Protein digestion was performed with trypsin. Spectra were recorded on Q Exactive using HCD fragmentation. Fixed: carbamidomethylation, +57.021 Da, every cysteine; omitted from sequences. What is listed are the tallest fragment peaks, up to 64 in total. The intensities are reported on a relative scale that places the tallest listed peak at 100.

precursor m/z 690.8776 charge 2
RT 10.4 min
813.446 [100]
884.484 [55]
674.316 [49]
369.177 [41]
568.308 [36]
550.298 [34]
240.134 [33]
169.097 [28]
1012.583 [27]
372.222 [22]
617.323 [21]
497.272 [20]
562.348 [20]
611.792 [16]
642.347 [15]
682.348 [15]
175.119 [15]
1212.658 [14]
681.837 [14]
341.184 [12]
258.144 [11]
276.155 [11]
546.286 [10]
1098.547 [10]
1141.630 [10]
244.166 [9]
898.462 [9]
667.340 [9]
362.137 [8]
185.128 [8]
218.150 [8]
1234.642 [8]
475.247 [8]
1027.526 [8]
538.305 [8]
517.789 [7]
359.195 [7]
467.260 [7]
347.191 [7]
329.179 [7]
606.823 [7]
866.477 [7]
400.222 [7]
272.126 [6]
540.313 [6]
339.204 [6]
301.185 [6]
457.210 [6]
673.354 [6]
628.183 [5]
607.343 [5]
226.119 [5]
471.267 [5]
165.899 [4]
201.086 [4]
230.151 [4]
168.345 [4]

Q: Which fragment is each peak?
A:
* 813.446 = y9
* 884.484 = y10
* 369.177 = b4
* 568.308 = b6
* 550.298 = b6-H2O
* 240.134 = b3
* 169.097 = b2
* 1012.583 = y11
* 617.323 = y7
* 497.272 = b5
* 642.347 = y14^2
* 1212.658 = y13
* 341.184 = a4
* 258.144 = y2-H2O
* 276.155 = y2
* 546.286 = y6
* 1141.630 = y12
* 1234.642 = b14
* 475.247 = y5
* 517.789 = b12^2
* 467.260 = PVAAGA internal
* 347.191 = y3
* 329.179 = y3-H2O
* 866.477 = y10-H2O
* 400.222 = y4-H2O
* 272.126 = AAE internal
* 540.313 = a6
* 339.204 = APVA internal
* 201.086 = AE internal

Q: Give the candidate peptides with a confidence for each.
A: PAAEKAPVAAGAAEK
How sure: 99%